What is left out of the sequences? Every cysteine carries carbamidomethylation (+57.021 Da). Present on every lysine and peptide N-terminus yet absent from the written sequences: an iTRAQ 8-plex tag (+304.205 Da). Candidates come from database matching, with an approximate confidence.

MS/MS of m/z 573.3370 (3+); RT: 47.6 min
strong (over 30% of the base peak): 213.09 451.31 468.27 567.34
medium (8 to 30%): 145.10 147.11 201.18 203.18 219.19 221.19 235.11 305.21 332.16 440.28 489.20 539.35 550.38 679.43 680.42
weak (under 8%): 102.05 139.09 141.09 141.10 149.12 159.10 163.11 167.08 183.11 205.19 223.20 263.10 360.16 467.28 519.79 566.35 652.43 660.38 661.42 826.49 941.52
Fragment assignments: 102.05 [Imm-E]; 213.09 [internal PN(+0.98)]; 305.21 [whole tag]; 360.16 [internal PN(+0.98)F]; 440.28 [a1]; 451.31 [y1]; 468.27 [b1]; 489.20 [internal PN(+0.98)FE]; 519.79 [y6(2+)]; 539.35 [a2]; 550.38 [y2]; 567.34 [b2]; 652.43 [a3]; 661.42 [y3-H2O]; 679.43 [y3]; 680.42 [b3]; 826.49 [y4]; 941.52 [y5]
Peptide: YVLPN(+0.98)FEVK 0.98
PTMs: deamidation on N5
Formula: C68[13C]14H128N16[15N]2O21
Precursor error: -1.2 ppm
Intensity explained: 68%
Protein's organism: Capra hircus

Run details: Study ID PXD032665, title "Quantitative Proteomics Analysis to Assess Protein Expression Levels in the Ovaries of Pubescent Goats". The analysed material came from Capra hircus. Experimental condition: strain: Anhui white goat; material: ovary; itraq mix: prepubertal and pubertal ovaries. The sample was digested using trypsin. The mass spectrometer was Q Exactive HF.